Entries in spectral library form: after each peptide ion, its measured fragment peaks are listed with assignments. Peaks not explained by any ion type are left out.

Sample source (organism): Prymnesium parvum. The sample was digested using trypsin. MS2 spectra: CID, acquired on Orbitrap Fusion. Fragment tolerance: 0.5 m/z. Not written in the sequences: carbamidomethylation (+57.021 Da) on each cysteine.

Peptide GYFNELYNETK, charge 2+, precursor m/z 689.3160
248.14 <25> y2
359.24 <15> y3-H2O
368.17 <19> b3
377.10 <22> y3
491.28 <91> y4
492.24 <16> y4 M+1
579.29 <49> y9++
594.35 <34> b5-NH3
611.32 <37> b5
654.26 <100> y5
655.26 <37> y5 M+1
680.28 <43> precursor-H2O++
707.25 <29> b6-NH3
724.39 <29> b6
767.40 <71> y6
768.46 <20> y6 M+1
870.47 <18> b7-NH3
887.34 <28> b7
896.36 <20> y7
1010.53 <53> y8
1011.48 <24> y8 M+1
1113.44 <18> b9-NH3
1157.40 <16> y9
1231.54 <18> b10
Estimated confidence: 99%

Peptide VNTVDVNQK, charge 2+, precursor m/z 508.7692
197.10 <6> b2-NH3
214.09 <10> b2
275.18 <12> y2
297.15 <8> b3-H2O
315.28 <7> b3
389.25 <8> y3
396.19 <6> b4-H2O
488.36 <6> y4
499.78 <100> precursor-H2O++
603.26 <15> y5
702.26 <6> y6
725.36 <17> b7-NH3
803.49 <21> y7
804.52 <7> y7 M+1
853.41 <9> b8-NH3
Estimated confidence: 99%

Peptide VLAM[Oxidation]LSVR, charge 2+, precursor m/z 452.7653
175.13 <11> y1
185.18 <42> a2
213.18 <39> b2
274.19 <7> y2
284.25 <9> b3
346.80 <17> y6++
361.22 <15> y3
403.23 <12> y7++ or a4
431.21 <12> b4
443.77 <44> precursor-H2O++
474.30 <18> y4
544.22 <5> b5
604.37 <11> y5-NH3
621.39 <15> y5
692.37 <100> y6
Estimated confidence: 99%

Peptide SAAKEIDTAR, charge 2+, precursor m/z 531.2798
175.12 <7> y1
246.18 <7> y2
347.30 <18> y3
462.23 <78> y4
469.22 <24> b5-H2O
487.27 <46> b5
522.30 <92> precursor-H2O++
575.32 <100> y5
582.36 <16> b6-H2O
600.44 <23> b6
715.34 <9> b7
Estimated confidence: 99%